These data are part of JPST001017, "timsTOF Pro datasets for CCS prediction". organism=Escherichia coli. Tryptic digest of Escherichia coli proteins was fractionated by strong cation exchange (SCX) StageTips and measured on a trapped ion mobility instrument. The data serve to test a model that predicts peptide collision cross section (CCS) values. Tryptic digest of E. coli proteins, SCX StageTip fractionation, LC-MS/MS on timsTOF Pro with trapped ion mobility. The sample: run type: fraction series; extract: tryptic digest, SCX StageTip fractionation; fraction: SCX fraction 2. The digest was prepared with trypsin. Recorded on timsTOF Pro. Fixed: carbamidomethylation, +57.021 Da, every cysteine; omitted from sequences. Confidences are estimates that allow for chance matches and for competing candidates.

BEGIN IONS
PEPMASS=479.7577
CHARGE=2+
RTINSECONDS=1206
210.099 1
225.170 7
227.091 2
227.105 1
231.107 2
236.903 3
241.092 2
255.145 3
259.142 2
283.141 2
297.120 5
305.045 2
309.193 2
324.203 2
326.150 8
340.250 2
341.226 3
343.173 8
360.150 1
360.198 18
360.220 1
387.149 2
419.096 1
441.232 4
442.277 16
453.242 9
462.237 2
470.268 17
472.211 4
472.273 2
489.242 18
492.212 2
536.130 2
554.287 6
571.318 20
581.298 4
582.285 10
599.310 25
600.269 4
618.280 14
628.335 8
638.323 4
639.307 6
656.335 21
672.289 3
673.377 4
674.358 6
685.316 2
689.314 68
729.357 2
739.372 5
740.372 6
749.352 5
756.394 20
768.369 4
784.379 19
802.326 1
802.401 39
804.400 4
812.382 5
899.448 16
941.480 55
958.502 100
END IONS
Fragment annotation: 360.198 y(3) +GQR; 489.242 y(4) +E; 618.280 y(5) +E; 689.314 y(6) +A; 802.401 y(7) +I; 341.226 b(3) +RIA; 470.268 b(4) +E; 599.310 b(5) +E; 656.335 b(6) +G; 784.379 b(7) +Q; 343.173 y(3)-17; 472.211 y(4)-17; 600.269 y(5)-18; 672.289 y(6)-17; 324.203 b(3)-17; 453.242 b(4)-17; 581.298 b(5)-18; 582.285 b(5)-17; 638.323 b(6)-18; 639.307 b(6)-17; 442.277 a(4); 571.318 a(5); 628.335 a(6); 756.394 a(7); 958.502 prec; 387.149 int. AEEG
Top hit: RIAEEGQR [near certain]
Bond coverage: 7 of 7
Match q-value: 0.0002
Organism: Escherichia coli